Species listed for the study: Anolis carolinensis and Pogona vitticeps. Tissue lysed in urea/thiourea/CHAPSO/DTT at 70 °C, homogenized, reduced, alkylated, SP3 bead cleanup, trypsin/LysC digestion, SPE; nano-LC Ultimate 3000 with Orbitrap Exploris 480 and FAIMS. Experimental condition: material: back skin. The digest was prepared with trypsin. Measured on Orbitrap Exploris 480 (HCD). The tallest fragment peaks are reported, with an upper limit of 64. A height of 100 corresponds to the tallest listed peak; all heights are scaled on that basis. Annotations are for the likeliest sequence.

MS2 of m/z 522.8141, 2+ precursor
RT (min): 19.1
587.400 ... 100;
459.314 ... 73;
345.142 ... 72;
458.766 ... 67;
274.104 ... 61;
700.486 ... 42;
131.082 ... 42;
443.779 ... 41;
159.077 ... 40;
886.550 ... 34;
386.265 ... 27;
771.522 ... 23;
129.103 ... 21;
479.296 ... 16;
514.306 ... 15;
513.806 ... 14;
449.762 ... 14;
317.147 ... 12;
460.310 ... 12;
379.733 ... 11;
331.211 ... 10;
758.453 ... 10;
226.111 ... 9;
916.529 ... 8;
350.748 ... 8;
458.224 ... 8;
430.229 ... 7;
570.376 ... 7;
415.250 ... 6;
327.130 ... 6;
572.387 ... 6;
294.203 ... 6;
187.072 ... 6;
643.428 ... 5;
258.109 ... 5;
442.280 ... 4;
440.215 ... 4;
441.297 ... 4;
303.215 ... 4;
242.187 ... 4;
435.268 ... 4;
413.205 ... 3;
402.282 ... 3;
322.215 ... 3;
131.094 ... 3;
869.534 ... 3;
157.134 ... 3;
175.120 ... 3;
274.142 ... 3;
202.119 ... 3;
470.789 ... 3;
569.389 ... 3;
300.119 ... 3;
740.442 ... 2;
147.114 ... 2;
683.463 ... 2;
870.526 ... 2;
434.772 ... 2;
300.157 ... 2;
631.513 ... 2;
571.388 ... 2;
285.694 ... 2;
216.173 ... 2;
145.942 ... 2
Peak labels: 129.103 = y1-H2O; 131.082 = a2; 147.114 = y1; 159.077 = b2; 187.072 = AD internal; 242.187 = IK internal; 258.109 = ADA internal; 274.104 = b3; 285.694 = y5-NH3(2+); 294.203 = y5(2+); 300.157 = DAI internal; 303.215 = y2; 317.147 = a4; 327.130 = b4-H2O; 345.142 = b4; 350.748 = y6(2+); 386.265 = y7(2+); 402.282 = y3; 430.229 = a5; 434.772 = y8-H2O(2+); 435.268 = y8-NH3(2+); 440.215 = b5-H2O; 441.297 = y4-H2O; 442.280 = y4-NH3; 443.779 = y8(2+); 449.762 = b9(2+); 458.224 = b5; 470.789 = y9-NH3(2+); 479.296 = y9(2+); 513.806 = precursor-H2O(2+); 514.306 = precursor-H2O(2+) isotope; 570.376 = y5-NH3; 587.400 = y5; 683.463 = y6-NH3; 700.486 = y6; 771.522 = y7; 886.550 = y8
Candidate sequences:
- SADAIKGVRK	99%
Mods: none
Chemical formula: C44H81N15O14
Monoisotopic mass: 1043.6087 Da
Observed mass: 1043.614 Da
Stretches of unproven order: K6-G7